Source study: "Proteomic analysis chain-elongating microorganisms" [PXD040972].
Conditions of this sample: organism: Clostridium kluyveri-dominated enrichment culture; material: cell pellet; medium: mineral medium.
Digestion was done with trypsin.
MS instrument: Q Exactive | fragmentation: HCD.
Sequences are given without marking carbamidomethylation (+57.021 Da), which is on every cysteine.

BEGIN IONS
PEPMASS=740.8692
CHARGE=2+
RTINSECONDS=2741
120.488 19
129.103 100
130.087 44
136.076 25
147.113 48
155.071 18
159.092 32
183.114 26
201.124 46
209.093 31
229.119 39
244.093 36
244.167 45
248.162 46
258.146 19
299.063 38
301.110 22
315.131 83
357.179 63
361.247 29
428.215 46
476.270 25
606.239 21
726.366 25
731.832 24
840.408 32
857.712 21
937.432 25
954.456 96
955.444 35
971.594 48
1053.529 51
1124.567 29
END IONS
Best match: IDQAVNNSYDITK, confident
Mods: none
Chemical formula: C63H101N17O24
Calculated mass: 1479.7205 Da
Precursor mass error: +2.2 ppm
Matched intensity: 69%
Bond coverage: 10 of 12
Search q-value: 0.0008
Observed mass: 1479.724 Da
Order not shown by the fragments: I1-D2, S8-Y9
Labelled peaks: 129.103 = y1-H2O, 954.456 = y8, 315.131 = int DQA, 357.179 = b3, 1053.529 = y9, 147.113 = y1, 201.124 = a2, 248.162 = y2, 428.215 = b4, 130.087 = y1-NH3, 229.119 = b2, 244.093 = int DQ, 840.408 = y7, 1124.567 = y10, 361.247 = y3, 937.432 = y8-NH3, 726.366 = y6, 136.076 = immonium Y, 476.270 = y4